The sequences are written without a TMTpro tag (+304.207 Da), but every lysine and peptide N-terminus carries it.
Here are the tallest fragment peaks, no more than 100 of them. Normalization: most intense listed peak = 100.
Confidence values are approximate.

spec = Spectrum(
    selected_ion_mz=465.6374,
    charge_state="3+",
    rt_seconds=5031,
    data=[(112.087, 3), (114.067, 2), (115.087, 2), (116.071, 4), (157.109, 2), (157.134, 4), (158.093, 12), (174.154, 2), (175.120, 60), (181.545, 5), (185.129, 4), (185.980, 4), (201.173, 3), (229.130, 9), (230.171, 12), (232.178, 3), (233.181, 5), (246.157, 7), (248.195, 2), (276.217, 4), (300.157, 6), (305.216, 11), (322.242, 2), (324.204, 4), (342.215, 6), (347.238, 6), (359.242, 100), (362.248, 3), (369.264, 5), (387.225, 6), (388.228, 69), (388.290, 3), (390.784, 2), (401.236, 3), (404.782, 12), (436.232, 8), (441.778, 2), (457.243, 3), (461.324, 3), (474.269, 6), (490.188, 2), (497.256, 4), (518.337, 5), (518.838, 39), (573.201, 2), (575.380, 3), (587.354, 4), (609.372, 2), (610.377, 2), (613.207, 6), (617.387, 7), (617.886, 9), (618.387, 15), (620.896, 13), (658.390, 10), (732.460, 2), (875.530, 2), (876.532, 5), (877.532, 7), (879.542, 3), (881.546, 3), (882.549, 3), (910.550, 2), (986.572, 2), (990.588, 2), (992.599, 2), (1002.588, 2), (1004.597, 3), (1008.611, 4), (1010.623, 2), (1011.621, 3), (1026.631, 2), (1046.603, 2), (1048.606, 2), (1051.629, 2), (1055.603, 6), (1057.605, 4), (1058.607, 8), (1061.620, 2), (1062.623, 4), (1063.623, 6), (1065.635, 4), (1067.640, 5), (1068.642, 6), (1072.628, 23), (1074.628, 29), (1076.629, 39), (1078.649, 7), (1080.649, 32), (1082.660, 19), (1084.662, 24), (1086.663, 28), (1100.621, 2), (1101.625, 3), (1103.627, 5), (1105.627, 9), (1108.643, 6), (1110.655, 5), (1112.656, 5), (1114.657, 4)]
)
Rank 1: KALDLAR (prob. 80%); or KALDIAR (prob. 20%)
Observed mass: 1393.890 Da
What each peak is for the first candidate: 175.120 [y1], 246.157 [y2], 359.242 [y3], 474.269 [y4], 587.354 [y5], 658.390 [y6], 369.264 [b1++], 404.782 [b2++], 461.324 [b3++], 518.838 [b4++], 575.380 [b5++], 157.109 [y1-H2O], 158.093 [y1-NH3], 229.130 [y2-NH3], 342.215 [y3-NH3], 457.243 [y4-NH3], 300.157 [internal ALD], 112.087 [imm R-NH3], 305.216 [whole tag]

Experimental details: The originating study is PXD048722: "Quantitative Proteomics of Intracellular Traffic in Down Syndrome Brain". The sample was taken from Mus musculus. Conditions of this sample: strain: Ts65Dn x B6C3F1 offspring; material: cerebral cortex synaptic fraction; extract: Triton-insoluble synaptic fraction. The proteins had been digested by trypsin. MS instrument: Orbitrap Fusion.